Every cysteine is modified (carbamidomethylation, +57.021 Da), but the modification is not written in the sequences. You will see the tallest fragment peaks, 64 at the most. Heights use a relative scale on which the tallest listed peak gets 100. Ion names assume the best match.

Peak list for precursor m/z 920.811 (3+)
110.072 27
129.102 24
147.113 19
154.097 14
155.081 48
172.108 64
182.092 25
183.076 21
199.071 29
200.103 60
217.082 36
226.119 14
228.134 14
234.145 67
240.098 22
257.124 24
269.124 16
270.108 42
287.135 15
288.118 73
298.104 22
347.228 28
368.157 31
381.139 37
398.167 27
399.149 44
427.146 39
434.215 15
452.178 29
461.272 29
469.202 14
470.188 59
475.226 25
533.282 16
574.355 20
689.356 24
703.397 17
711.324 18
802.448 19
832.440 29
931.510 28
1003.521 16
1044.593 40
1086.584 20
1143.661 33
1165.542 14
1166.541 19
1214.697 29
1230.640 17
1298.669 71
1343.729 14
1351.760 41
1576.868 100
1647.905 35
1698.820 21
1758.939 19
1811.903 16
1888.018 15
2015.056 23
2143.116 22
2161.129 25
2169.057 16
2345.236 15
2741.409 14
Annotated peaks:
m/z 1576.868: y14
m/z 288.118: int. ASE
m/z 234.145: y2
m/z 172.108: a2
m/z 200.103: b2
m/z 470.188: b5-NH3
m/z 399.149: b4-NH3
m/z 270.108: b3-NH3
m/z 1351.760: y12
m/z 1044.593: y9
m/z 217.082: int. SE
m/z 1647.905: y15
m/z 1143.661: y10
m/z 832.440: y7
m/z 1214.697: y11
m/z 461.272: y4
m/z 199.071: int. SE-H2O
m/z 347.228: y3
m/z 931.510: y8
m/z 110.072: imm H
m/z 398.167: b4-H2O
m/z 182.092: b2-H2O
m/z 2161.129: y19
m/z 257.124: int. QQ
m/z 129.102: y1-H2O
m/z 2015.056: y18-NH3
m/z 2143.116: y19-H2O
m/z 1698.820: b16-H2O
m/z 183.076: b2-NH3
m/z 574.355: y5
m/z 1758.939: y16-NH3
m/z 1166.541: b11-H2O
m/z 147.113: y1
m/z 711.324: b7-H2O
m/z 703.397: y6
m/z 533.282: int. PQHAV
m/z 269.124: b3-H2O
m/z 2169.057: b20-H2O
m/z 1811.903: b17-H2O
m/z 434.215: int. APQH
m/z 287.135: b3
m/z 2345.236: y21
m/z 226.119: int. PQ
m/z 469.202: b5-H2O
m/z 228.134: int. LN
Sequence: QASEALEQQQAPQHAVLVEELNISK
Assignment confidence: 0.99
Other candidates: none
Chemical formula: C118H194N34O42
Theoretical neutral mass: 2759.4090 Da
Share of listed intensity explained: 74%
Cleavages seen: 18 of 24
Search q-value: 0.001
Neutral mass: 2759.411 Da

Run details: Organisms in this study: Spodoptera frugiperda and Trichoplusia ni. Recorded for this sample: strain: Sf21; material: cells; extract: tryptic peptides, high pH reversed-phase prefractionated; method: MaxQuant Andromeda peak list, HCD FTMS. The proteins were cleaved with trypsin. Fragment peaks have been charge-reduced to 1+ wherever their charge could be determined.